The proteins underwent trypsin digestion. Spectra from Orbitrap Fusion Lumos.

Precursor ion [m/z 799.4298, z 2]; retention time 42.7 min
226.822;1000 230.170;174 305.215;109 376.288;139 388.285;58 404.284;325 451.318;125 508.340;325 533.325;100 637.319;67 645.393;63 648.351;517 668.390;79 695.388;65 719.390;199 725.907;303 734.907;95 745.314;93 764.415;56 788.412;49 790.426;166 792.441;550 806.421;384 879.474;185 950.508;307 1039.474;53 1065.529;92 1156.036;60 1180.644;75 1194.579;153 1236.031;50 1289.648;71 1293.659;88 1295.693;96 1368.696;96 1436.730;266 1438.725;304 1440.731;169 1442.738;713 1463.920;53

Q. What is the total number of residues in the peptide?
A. 9 residues long.

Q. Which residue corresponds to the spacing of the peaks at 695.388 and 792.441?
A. The match is proline (P): gap 97.053, residue mass 97.053.

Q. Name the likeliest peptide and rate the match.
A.
1) (tmtpro)-VEN(deam)ASPK(tmtpro)DE [99%]

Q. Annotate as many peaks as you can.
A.
792.441 y4
648.351 b3
806.421 b5
404.284 b1
950.508 y6
725.907 b8++
719.390 b4
879.474 y5
790.426 p-H2O++
1194.579 y8
376.288 a1
305.215 whole tag
533.325 b2
1065.529 y7
668.390 b7++
695.388 y3
645.393 internal-PK(tmtpro)D
788.412 b5-H2O